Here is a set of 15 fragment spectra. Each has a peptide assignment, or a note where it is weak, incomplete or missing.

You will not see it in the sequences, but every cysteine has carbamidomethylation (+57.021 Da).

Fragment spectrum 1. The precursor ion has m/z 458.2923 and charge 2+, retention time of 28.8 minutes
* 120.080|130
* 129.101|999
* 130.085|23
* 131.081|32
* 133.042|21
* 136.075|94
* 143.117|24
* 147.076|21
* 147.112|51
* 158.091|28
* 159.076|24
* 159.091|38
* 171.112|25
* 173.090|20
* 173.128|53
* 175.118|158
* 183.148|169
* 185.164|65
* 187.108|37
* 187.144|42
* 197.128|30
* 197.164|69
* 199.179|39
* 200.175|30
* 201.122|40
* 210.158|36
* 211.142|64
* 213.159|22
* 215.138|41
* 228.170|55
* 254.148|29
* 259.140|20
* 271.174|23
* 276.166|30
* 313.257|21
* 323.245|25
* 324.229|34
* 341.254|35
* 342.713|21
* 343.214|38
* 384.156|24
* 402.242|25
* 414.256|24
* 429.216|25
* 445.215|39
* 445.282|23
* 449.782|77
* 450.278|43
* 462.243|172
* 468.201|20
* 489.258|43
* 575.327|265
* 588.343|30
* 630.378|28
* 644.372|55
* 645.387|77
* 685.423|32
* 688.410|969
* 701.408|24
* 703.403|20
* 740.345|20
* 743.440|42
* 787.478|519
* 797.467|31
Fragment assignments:
175.118: y1 +R
276.166: y2 +T
462.243: y3 +W
575.327: y4 +I
688.410: y5 +L
787.478: y6 +V
228.170: b2 +KV
341.254: b3 +L
158.091: y1-NH3
259.140: y2-NH3
445.215: y3-NH3
210.158: b2-H2O
211.142: b2-NH3
323.245: b3-H2O
324.229: b3-NH3
200.175: a2
313.257: a3
185.164: internal-VL-CO
213.159: internal-VL
159.091: immonium W
Peptide candidates: {"KVLIWTR": "confident, 99%"}
Mods: none
Order not fixed by the main ion series: none

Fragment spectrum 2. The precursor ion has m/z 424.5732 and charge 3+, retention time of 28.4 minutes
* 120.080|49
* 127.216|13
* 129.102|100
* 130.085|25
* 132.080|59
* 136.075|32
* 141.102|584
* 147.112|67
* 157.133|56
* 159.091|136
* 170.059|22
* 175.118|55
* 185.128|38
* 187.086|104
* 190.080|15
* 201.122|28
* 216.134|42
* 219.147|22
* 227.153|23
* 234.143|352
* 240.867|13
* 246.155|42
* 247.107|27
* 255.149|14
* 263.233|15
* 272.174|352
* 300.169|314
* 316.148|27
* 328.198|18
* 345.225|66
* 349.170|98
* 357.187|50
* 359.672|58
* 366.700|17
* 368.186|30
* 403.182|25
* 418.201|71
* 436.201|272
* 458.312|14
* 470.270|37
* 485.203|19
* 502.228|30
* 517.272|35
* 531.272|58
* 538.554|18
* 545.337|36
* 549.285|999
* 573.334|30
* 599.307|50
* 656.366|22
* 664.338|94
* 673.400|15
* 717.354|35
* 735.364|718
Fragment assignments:
175.118: y1 +R
345.225: y3 +GI
458.312: y4 +L
545.337: y5 +S
673.400: y6 +Q
357.187: b3 +RAE
470.270: b4 +L
599.307: b5 +E
328.198: y3-NH3
656.366: y6-NH3
Peptide candidates: {"RAELEQSLGIR": "fairly confident, 90%"}
Mods: none
Order not fixed by the main ion series: R1-E3, G9-I10

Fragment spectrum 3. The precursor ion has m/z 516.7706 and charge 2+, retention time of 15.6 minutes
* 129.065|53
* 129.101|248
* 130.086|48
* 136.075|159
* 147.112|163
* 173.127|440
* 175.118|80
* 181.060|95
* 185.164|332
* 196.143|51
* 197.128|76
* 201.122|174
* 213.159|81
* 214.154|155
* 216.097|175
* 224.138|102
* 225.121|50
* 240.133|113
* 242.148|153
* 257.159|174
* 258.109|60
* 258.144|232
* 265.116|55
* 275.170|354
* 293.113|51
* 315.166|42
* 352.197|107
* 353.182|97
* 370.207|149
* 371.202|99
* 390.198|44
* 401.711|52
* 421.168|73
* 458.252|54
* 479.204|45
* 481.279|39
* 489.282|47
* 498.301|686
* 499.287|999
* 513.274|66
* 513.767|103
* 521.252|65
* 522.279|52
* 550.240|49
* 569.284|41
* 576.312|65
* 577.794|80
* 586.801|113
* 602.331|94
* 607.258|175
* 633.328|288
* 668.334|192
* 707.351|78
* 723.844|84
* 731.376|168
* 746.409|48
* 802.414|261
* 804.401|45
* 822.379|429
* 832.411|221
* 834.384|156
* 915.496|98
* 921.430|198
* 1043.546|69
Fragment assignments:
147.112: y1 +K
275.170: y2 +Q
832.411: y7
201.122: b2 +SI
315.166: b3 +N
129.101: y1-H2O
130.086: y1-NH3
257.159: y2-H2O
258.144: y2-NH3
371.202: y3-H2O
173.127: a2
Peptide candidates: {"SINVTENQK": "tentative, 60%"}

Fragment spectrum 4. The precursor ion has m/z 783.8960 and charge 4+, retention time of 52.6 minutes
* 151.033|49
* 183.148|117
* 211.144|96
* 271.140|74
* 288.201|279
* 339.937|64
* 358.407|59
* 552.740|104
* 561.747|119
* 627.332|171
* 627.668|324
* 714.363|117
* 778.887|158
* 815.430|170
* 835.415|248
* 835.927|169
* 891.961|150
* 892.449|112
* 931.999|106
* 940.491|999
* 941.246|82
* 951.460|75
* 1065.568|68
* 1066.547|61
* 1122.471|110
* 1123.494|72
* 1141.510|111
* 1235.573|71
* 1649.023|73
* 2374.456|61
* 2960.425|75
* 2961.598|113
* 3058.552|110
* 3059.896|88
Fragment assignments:
288.201: y2 +LR
815.430: y7
714.363: y12(2+)
778.887: y13(2+) +E
835.415: y14(2+) +L
891.961: y15(2+) +L
940.491: y16(2+) +P
627.332: y16(3+)
931.999: y16-NH3(2+)
1122.471: b10-H2O
561.747: b10-H2O(2+)
1235.573: b11-H2O
183.148: internal-LP-CO
211.144: internal-LP
627.668: y16(3+) 13C
Peptide candidates: {"LCDPHVDTTTLPLLENNLRDPVESDLR": "fairly confident, 90%"}
Mods: only the fixed ones
Order not fixed by the main ion series: L1-L11, N16-D20, P21-D25, L26-R27

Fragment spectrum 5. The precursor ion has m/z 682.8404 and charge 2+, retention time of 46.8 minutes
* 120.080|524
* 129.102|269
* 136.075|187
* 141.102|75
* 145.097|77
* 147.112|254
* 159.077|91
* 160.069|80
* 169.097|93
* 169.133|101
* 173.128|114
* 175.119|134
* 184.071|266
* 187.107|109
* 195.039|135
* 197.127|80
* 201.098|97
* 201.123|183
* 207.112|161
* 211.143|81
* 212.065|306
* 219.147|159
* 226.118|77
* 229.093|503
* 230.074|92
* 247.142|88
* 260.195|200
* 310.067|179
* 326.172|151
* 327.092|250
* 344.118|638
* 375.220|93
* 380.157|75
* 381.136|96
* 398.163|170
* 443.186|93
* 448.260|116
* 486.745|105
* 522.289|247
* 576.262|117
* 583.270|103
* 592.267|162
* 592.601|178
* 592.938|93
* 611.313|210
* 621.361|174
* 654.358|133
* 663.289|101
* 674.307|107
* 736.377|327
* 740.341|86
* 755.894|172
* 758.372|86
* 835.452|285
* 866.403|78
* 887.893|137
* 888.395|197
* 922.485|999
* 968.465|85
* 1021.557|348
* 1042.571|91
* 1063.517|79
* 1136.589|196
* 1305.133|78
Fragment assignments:
147.112: y1 +K
260.195: y2 +I
375.220: y3 +D
522.289: y4 +F
621.361: y5 +V
736.377: y6 +D
835.452: y7 +V
922.485: y8 +S
1021.557: y9 +V
1136.589: y10 +D
229.093: b2 +NN
344.118: b3 +D
443.186: b4 +V
129.102: y1-H2O
212.065: b2-NH3
327.092: b3-NH3
201.098: a2
169.097: internal-VS-H2O
187.107: internal-VS
219.147: internal-VF-CO
230.074: internal-ND
247.142: internal-VF
120.080: immonium F
Peptide candidates: {"NNDVSVDVFDIK": "confident, 99%"}
Mods: none
Order not fixed by the main ion series: none

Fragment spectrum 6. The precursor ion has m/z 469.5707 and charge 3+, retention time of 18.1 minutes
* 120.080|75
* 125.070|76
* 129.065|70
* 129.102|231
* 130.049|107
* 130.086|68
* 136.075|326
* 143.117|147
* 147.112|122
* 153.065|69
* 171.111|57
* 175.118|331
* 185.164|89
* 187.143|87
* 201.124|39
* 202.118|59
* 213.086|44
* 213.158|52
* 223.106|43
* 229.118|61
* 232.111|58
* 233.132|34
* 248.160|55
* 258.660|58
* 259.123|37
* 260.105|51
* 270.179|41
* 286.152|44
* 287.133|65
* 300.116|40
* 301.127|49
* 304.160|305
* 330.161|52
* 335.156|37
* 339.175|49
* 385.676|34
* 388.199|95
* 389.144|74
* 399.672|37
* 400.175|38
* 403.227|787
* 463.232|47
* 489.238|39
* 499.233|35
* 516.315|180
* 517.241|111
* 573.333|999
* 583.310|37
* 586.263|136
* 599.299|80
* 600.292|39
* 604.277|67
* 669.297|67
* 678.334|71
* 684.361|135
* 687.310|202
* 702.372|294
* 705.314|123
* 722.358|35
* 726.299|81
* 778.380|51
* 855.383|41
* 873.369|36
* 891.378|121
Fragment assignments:
175.118: y1 +R
304.160: y2 +E
403.227: y3 +V
202.118: y3(2+)
516.315: y4 +L
258.660: y4(2+)
573.333: y5 +G
702.372: y6 +E
388.199: b3 +KCV
517.241: b4 +E
259.123: b4(2+)
604.277: b5 +S
705.314: b6 +T
891.378: b8 +EG
286.152: y2-H2O
287.133: y2-NH3
684.361: y6-H2O
499.233: b4-H2O
586.263: b5-H2O
687.310: b6-H2O
873.369: b8-H2O
143.117: internal-GL-CO
171.111: internal-GL
185.164: internal-LV-CO
201.124: internal-VE-CO
213.158: internal-LV
229.118: internal-VE
232.111: internal-CV-CO
260.105: internal-CV
270.179: internal-GLV
389.144: internal-CVE
Peptide candidates: {"KCVESTEGLVER": "confident, 99%"}
Mods: only the fixed ones
Order not fixed by the main ion series: K1-V3

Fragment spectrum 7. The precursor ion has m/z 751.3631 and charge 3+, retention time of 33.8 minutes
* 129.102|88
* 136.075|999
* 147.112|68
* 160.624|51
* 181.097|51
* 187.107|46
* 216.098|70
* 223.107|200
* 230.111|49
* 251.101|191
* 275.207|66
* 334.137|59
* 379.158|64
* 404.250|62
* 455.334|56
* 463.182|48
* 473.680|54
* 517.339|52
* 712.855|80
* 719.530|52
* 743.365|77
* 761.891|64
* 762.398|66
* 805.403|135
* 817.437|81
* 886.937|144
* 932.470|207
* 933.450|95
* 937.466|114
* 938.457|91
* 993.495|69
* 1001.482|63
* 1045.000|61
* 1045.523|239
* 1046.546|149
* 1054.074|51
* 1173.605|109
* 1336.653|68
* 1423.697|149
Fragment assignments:
147.112: y1 +K
275.207: y2 +K
404.250: y3 +E
517.339: y4 +I
817.437: y7 +NGE
932.470: y8 +D
1173.605: y10 +QL
1336.653: y11 +Y
1423.697: y12 +S
761.891: y13(2+) +V
805.403: y14(2+) +S
886.937: y15(2+) +Y
937.466: y16(2+) +T
1001.482: y17(2+) +Q
1045.000: y18(2+) +S
251.101: b2 +YS
379.158: b3 +Q
129.102: y1-H2O
463.182: b4-NH3
223.107: a2
187.107: internal-SV
216.098: internal-SQ
230.111: internal-QT
136.075: immonium Y
762.398: y13(2+) 13C
Peptide candidates: {"YSQTYSVSYQLDNGEIEKK": "confident, 99%"}
Mods: none
Order not fixed by the main ion series: Q10-L11, N13-E15

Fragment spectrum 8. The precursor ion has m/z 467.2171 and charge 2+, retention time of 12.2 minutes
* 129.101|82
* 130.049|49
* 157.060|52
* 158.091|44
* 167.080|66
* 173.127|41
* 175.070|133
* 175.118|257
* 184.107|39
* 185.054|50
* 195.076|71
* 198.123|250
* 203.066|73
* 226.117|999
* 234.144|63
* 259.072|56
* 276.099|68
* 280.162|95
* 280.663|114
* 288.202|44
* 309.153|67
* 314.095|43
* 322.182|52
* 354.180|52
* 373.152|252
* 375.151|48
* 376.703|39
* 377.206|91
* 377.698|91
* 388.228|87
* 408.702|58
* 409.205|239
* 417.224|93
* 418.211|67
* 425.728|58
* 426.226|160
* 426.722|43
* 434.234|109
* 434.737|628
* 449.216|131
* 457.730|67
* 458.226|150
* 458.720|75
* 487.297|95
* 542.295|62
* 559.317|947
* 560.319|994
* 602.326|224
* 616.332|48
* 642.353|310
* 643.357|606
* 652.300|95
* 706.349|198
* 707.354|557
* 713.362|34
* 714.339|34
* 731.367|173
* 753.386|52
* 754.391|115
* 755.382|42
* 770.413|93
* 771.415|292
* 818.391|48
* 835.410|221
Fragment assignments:
175.118: y1 +R
388.228: y3 +NV
487.297: y4 +V
602.326: y5 +D
731.367: y6 +E
818.391: y7 +S
203.066: b2 +DS
158.091: y1-NH3
713.362: y6-H2O
714.339: y6-NH3
185.054: b2-H2O
314.095: b3-H2O
175.070: a2
Peptide candidates: {"DSEDVNVR": "fairly confident, 90%"}
Mods: none
Order not fixed by the main ion series: N6-V7

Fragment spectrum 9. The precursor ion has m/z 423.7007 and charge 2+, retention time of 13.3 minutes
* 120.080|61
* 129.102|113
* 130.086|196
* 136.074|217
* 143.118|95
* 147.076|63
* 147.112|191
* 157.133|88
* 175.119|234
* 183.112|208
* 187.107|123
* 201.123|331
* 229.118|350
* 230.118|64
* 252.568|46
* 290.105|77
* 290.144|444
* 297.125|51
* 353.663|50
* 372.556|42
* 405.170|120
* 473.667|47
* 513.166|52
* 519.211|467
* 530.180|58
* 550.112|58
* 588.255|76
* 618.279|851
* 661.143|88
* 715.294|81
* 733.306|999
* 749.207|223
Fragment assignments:
175.119: y1 +R
290.144: y2 +D
405.170: y3 +D
519.211: y4 +N
618.279: y5 +V
733.306: y6 +D
229.118: b2 +LD
715.294: y6-H2O
201.123: a2
Peptide candidates: {"LDVNDDR": "confident, 99%"}
Mods: none
Order not fixed by the main ion series: none

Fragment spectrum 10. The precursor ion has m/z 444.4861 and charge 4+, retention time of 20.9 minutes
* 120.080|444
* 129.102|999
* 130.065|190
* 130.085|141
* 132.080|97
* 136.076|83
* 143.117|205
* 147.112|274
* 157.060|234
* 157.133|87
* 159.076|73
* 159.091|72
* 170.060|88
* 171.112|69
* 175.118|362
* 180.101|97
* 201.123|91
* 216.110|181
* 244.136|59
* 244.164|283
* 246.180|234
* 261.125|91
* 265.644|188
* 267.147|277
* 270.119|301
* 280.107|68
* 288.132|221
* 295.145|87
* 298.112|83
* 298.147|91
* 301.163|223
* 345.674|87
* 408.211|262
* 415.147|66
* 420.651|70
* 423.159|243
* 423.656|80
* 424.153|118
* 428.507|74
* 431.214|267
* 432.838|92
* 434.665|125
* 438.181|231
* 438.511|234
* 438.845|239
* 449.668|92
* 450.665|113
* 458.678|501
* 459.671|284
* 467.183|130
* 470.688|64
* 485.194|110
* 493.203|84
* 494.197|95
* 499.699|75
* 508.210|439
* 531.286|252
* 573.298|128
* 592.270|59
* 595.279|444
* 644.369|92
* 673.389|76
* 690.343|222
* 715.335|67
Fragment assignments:
147.112: y1 +K
246.180: y2 +V
690.343: y6
345.674: y6(2+)
431.214: b4
216.110: b4(2+)
265.644: b5(2+) +V
301.163: b6(2+) +A
408.211: b8(2+) +VD
129.102: y1-H2O
130.085: y1-NH3
Peptide candidates: {"HGVHVAVDAAKPMTDVK": "fairly confident, 90%"}
Mods: none
Order not fixed by the main ion series: H1-H4, V7-D8, A9-K11, P12-D15

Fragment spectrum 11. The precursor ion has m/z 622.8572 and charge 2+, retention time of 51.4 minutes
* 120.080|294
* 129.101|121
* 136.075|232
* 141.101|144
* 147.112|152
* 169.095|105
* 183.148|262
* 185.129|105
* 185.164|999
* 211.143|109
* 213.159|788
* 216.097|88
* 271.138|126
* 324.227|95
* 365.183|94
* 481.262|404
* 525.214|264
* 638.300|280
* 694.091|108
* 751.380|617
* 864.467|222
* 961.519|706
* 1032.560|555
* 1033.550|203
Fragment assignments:
147.112: y1 +K
365.183: y3 +SM
525.214: y4 +C
638.300: y5 +I
751.380: y6 +L
864.467: y7 +I
961.519: y8 +P
481.262: y8(2+)
1032.560: y9 +A
213.159: b2 +VI
129.101: y1-H2O
185.164: a2
141.101: internal-AP-CO
169.095: internal-AP
183.148: internal-PI-CO
185.129: internal-IA
211.143: internal-PI
324.227: internal-PIL
Peptide candidates: {"VIAPILICSMK": "confident, 99%"}
Mods: only the fixed ones
Order not fixed by the main ion series: V1-I2, S9-M10

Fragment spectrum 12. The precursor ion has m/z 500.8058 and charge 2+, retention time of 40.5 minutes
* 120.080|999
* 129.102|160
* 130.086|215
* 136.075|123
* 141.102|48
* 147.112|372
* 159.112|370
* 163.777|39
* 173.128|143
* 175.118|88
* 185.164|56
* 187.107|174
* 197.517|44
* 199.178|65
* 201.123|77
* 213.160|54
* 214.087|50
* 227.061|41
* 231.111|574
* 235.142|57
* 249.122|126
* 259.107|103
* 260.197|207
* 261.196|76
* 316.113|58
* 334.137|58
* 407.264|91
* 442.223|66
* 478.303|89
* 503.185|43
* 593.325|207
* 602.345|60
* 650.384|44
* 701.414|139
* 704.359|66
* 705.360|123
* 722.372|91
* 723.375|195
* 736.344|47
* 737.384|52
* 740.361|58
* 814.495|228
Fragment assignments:
147.112: y1 +K
260.197: y2 +I
602.345: y5 +NDI
701.414: y6 +V
814.495: y7 +L
187.107: b2 +SV
129.102: y1-H2O
130.086: y1-NH3
159.112: a2
Peptide candidates: {"SVLVNDIIK": "confident, 99%"}
Mods: none
Order not fixed by the main ion series: S1-V2, N5-I7

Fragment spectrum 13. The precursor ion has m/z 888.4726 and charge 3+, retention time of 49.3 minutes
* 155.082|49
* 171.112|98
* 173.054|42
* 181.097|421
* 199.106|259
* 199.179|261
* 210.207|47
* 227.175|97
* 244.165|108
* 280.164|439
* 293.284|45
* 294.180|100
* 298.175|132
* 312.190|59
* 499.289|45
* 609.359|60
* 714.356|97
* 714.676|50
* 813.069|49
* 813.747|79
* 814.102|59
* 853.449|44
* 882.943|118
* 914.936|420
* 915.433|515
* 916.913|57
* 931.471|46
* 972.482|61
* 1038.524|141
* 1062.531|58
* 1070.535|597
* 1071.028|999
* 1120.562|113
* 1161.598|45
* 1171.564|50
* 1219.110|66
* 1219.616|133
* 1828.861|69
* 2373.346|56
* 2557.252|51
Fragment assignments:
244.165: y2 +PK
499.289: y5 +PSA
931.471: y8 +M(ox)RE
1828.861: y16
914.936: y16(2+)
1070.535: y19(2+) +PTI
1219.110: y22(2+) +PTV
227.175: b2 +II
298.175: y3-NH3
882.943: y16-CH4SO(2+)
1038.524: y19-CH4SO(2+)
1161.598: y21-H2O(2+)
199.179: a2
294.180: internal-IPT-H2O
312.190: internal-IPT
609.359: internal-PTVPTI
915.433: y16(2+) 13C
1071.028: y19(2+) 13C
1219.616: y22(2+) 13C
Peptide candidates: {"IIPTVPTIPLETQDVDM(ox)REPSAPK": "fairly confident, 90%"}
Mods: oxidation on M17
Order not fixed by the main ion series: P3-V5, P6-I8, P9-D16, M17-E19, P20-A22, P23-K24

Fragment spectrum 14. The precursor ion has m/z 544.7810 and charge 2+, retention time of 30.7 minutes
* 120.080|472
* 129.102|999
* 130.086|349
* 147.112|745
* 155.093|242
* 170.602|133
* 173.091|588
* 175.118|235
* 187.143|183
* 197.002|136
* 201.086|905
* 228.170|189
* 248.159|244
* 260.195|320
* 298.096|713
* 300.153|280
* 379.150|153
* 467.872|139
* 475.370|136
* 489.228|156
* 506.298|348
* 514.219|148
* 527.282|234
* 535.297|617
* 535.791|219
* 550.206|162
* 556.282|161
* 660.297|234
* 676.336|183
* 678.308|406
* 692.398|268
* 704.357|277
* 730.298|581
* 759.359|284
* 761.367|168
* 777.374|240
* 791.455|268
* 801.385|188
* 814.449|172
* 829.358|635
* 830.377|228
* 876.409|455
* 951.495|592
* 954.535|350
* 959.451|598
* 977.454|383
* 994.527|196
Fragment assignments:
147.112: y1 +K
260.195: y2 +I
692.398: y6
791.455: y7 +V
951.495: y8 +C
298.096: b2 +HC
730.298: b6
829.358: b7 +V
129.102: y1-H2O
130.086: y1-NH3
379.150: b3-H2O
120.080: immonium F
Peptide candidates: {"HCVFGEVIK": "confident, 99%"}
Mods: only the fixed ones
Order not fixed by the main ion series: F4-E6

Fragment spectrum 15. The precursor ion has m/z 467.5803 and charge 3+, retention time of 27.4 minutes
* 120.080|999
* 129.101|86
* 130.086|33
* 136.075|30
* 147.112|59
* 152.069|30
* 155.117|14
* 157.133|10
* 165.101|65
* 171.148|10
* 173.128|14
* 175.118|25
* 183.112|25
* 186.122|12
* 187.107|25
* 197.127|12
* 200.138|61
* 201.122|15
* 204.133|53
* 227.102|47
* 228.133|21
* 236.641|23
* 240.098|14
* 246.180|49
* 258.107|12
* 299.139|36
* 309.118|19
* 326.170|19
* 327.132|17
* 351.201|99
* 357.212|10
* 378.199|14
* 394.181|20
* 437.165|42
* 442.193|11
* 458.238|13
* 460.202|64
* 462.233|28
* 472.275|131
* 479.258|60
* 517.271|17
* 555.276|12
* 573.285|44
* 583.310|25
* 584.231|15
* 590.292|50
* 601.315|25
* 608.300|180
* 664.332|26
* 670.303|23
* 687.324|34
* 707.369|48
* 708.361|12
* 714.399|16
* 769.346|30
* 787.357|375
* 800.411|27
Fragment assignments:
147.112: y1 +K
246.180: y2 +V
472.275: y4 +PE
236.641: y4(2+)
601.315: y5 +E
714.399: y6 +L
460.202: b4
573.285: b5 +L
687.324: b6 +N
800.411: b7 +L
129.101: y1-H2O
130.086: y1-NH3
357.212: y3-H2O
583.310: y5-H2O
442.193: b4-H2O
555.276: b5-H2O
670.303: b6-NH3
Peptide candidates: {"KTDDLNLEPEVK": "confident, 99%"}
Mods: none
Order not fixed by the main ion series: K1-D4, P9-E10

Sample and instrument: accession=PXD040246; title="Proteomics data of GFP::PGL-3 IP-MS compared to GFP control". Species sampled: Caenorhabditis elegans. Sample details: material: embryos; treatment: heat stress (26 °C); extract: GFP-Trap immunoprecipitation. Enzymatic digestion was performed using trypsin. MS instrument: Orbitrap Exploris 480 | fragmentation: HCD.